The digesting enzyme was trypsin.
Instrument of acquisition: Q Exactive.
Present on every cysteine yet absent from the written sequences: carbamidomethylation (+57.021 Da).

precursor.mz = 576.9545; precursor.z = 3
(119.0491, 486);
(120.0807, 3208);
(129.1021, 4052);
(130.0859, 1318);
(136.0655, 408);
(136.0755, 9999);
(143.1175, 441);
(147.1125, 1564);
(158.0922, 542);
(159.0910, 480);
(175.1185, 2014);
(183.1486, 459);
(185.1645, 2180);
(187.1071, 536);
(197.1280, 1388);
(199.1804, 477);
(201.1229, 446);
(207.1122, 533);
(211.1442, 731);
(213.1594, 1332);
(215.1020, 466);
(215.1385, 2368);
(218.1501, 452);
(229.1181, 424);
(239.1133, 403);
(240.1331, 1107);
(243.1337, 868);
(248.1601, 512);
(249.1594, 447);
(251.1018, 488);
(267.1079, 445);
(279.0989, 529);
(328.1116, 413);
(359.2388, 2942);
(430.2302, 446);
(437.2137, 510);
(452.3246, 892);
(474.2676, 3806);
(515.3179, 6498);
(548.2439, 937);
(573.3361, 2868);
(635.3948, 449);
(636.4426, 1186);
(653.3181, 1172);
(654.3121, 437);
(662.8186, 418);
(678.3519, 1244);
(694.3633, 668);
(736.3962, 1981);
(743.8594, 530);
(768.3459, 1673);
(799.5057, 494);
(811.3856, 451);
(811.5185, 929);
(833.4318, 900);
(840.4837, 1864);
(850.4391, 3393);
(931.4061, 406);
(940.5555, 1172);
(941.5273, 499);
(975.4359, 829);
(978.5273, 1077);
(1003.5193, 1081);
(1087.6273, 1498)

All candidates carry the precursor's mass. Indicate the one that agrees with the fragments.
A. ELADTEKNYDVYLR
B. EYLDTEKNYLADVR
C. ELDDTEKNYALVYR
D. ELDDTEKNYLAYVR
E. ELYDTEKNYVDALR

The answer is ELYDTEKNYVDALR, option E. b and y ions matched in the spectrum: 3 for A, 5 for B, 3 for C, 3 for D and 9 for E.

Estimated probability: 99%
Peaks accounted for: y1 +R at 175.1185, y3 +AL at 359.2388, y4 +D at 474.2676, y5 +V at 573.3361, y6 +Y at 736.3962, y7 +N at 850.4391, y8 +K at 978.5273, y12²⁺ at 743.8594, b2 +EL at 243.1337, y1-NH3 at 158.0922, y11-H2O²⁺ at 653.3181, b8-H2O at 975.4359, a2 at 215.1385, int. VD-CO at 187.1071, int. VD at 215.1020, int. YD-CO at 251.1018, int. YD at 279.0989, imm Y at 136.0755